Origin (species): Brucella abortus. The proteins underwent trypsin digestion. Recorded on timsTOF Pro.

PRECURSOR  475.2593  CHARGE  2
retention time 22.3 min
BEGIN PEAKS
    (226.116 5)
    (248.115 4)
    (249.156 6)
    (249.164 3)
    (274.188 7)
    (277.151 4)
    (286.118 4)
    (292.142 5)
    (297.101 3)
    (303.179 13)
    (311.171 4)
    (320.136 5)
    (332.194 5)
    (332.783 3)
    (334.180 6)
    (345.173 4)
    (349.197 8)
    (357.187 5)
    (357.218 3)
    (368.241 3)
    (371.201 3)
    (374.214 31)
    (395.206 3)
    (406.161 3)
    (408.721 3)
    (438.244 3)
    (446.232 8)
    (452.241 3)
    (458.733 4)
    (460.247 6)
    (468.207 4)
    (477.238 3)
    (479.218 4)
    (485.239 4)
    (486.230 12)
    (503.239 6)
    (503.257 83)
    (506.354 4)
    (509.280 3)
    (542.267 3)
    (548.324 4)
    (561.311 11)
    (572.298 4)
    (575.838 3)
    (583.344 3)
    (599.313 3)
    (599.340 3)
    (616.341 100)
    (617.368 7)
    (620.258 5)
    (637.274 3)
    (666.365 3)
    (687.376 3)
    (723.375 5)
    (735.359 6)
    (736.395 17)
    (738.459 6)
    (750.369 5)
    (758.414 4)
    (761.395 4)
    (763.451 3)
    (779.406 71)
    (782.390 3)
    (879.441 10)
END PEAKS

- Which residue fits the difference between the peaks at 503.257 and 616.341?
  The difference is 113.084, which corresponds to leucine or isoleucine (L/I), residue mass 113.084.

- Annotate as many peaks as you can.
  y2 +QR 303.179
y3 +A 374.214
y4 +E 503.257
y5 +I 616.341
y6 +Y 779.406
b3 +GLY 334.180
y3-NH3 357.187
y4-NH3 486.230
y5-NH3 599.313
y6-H2O 761.395
YIEA internal 477.238

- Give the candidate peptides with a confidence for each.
  GLYIEAQR 0.99

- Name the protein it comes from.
  HemY N-terminal domain-containing protein (BruAb1_1861, Q57B11), residues 159 to 166.

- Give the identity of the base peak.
  m/z 616.341 is due to y5, that is, the last 5 residues (IEAQR), charge 1+.